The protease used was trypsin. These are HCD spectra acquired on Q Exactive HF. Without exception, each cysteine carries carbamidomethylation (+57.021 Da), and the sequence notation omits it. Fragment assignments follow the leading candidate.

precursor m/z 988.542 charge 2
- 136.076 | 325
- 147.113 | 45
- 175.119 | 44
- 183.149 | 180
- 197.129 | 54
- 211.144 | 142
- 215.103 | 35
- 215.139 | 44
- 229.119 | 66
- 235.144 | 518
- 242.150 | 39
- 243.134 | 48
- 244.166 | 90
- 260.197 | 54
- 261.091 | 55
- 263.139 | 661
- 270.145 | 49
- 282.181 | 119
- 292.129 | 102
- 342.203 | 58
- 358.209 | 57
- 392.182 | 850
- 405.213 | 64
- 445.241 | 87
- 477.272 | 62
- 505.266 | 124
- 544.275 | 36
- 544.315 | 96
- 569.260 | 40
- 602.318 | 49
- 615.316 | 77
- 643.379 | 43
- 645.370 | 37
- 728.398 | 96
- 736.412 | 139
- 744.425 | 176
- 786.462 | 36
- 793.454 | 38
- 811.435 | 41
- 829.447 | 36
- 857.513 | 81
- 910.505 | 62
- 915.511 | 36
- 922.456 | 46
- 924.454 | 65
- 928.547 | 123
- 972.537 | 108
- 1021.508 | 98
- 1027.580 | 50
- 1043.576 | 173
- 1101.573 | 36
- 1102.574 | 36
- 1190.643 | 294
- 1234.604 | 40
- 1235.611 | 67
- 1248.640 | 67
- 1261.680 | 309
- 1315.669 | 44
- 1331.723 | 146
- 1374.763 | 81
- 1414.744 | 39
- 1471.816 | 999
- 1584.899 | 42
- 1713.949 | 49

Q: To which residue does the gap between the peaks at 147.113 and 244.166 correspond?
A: With a residue mass of 97.053, proline (P) matches the gap of 97.053.

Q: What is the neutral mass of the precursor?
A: 1975.069 Da [(m/z − 1.00728) × 2].

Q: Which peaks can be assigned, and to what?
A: 136.076 -> Imm-Y, 147.113 -> y1, 183.149 -> int LP-CO, 197.129 -> int IT-H2O, 211.144 -> int LP, 215.139 -> int IT, 229.119 -> int VE, 235.144 -> a2, 243.134 -> int EL, 244.166 -> y2, 263.139 -> b2, 282.181 -> int PIA, 342.203 -> int VEL, 358.209 -> y3, 392.182 -> b3, 445.241 -> y4, 477.272 -> a4, 505.266 -> b4, 544.275 -> int PIAFD, 544.315 -> y5, 602.318 -> b5, 615.316 -> int PIAFDA, 643.379 -> y6, 736.412 -> y14++, 744.425 -> y7, 857.513 -> y8, 928.547 -> y9, 1043.576 -> y10, 1190.643 -> y11, 1261.680 -> y12, 1374.763 -> y13, 1471.816 -> y14, 1584.899 -> y15, 1713.949 -> y16

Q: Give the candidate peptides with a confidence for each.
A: YVELPIAFDAITVVSNPK
Confidence: 99%

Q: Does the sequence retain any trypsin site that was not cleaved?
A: No site was missed.

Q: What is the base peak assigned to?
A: For m/z 1471.816, the assignment is y14: the last 14 residues (PIAFDAITVVSNPK), charge 1+.

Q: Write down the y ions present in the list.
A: y1, y2, y3, y4, y5, y6, y7, y8, y9, y10, y11, y12, y13, y14, y15 and y16.